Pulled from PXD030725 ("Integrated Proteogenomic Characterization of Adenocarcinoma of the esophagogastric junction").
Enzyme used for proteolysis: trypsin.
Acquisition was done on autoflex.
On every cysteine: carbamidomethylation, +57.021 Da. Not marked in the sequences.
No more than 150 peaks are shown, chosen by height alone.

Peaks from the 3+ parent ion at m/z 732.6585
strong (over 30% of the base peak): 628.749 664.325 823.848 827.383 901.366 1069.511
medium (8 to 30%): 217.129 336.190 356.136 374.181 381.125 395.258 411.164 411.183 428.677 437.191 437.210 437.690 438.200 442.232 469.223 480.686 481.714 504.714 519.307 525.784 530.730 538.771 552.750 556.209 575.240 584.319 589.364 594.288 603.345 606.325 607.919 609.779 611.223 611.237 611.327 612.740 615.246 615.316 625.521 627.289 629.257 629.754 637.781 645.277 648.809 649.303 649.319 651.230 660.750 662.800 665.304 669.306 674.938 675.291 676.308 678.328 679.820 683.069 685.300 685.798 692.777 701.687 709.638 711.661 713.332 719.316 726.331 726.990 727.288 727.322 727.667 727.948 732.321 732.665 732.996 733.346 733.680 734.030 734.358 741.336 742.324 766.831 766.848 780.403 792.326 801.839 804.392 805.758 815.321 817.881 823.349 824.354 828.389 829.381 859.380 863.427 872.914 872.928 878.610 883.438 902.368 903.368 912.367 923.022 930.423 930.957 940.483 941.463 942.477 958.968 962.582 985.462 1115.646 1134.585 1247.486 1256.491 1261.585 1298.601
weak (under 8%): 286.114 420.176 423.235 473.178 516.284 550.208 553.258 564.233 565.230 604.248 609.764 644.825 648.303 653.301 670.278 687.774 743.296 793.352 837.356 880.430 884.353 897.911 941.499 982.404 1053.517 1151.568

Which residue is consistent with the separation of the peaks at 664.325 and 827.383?
Measured gap 163.058 versus residue mass 163.063: a match to tyrosine (Y).

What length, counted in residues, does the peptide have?
Residues: 17.

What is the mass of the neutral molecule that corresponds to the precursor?
2194.954 Da, where the mass equals 3 times (m/z − 1.00728).

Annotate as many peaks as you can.
y3 at 437.191; y5 at 664.325; y6 at 827.383; y7 at 940.483; y8 at 1069.511; y10 2+ at 648.303; b5 at 627.289; b6 at 741.336; b7 at 901.366; b9 2+ at 564.233; b10 at 1256.491; b10 2+ at 628.749; b11 2+ at 685.300; b12 2+ at 766.831; b13 2+ at 823.848; y3-NH3 at 420.176; y11-H2O 2+ at 719.316; b7-NH3 at 884.353; b13-NH3 2+ at 815.321; precursor-NH3 3+ at 726.990; b11 2+ 13C at 685.798; precursor-NH3 3+ 13C at 727.322; b13 2+ 13C at 824.354; y6 13C at 828.389; b7 13C at 902.368; b7 13C2 at 903.368

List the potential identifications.
M[Oxidation]PRPENCPEELYNIMMR, high

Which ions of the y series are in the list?
y3, y5, y6, y7, y8 and y10.

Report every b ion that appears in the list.
b5, b6, b7, b9, b10, b11, b12 and b13.

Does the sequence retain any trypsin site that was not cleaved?
None were missed.

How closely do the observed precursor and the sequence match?
Calc. m/z 732.6617, error -4.3 ppm.